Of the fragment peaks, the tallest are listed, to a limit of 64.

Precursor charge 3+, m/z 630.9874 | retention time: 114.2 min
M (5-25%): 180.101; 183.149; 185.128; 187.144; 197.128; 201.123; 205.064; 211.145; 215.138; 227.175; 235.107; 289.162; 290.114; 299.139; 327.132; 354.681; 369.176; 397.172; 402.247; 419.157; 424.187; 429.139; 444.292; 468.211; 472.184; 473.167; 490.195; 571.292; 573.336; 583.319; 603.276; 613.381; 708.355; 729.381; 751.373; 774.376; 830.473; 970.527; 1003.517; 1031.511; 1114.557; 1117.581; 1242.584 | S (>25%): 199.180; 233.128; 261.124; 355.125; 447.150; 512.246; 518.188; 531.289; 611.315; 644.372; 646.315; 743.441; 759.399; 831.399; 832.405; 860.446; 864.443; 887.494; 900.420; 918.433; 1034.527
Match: REPEVYGSLTLDEINR (confidence 0.99)
Modified residues: none | Elemental formula: C81H131N23O29 | Mass error: -4.2 ppm | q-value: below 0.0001 | Protein match: 3-dehydroquinate dehydratase (aroQ, Q8KD64) | Residues: 21-36 | Protein's organism: Chlorobaculum tepidum
Peak assignments: 289.162 = y2, 402.247 = y3, 512.246 = b4, 531.289 = y4, 583.319 = a5, 611.315 = b5, 646.315 = y5, 759.399 = y6, 774.376 = b6, 831.399 = b7, 860.446 = y7, 900.420 = b8-H2O, 918.433 = b8, 1003.517 = a9, 1031.511 = b9, 1114.557 = b10-H2O, 1117.581 = y10

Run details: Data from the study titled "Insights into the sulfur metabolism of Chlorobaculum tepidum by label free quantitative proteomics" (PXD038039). The sample was obtained from Chlorobaculum tepidum TLS. Sample conditions: material: whole cell lysate; time: 20 hours post incubation. The protease used was trypsin. Acquired with HCD fragmentation.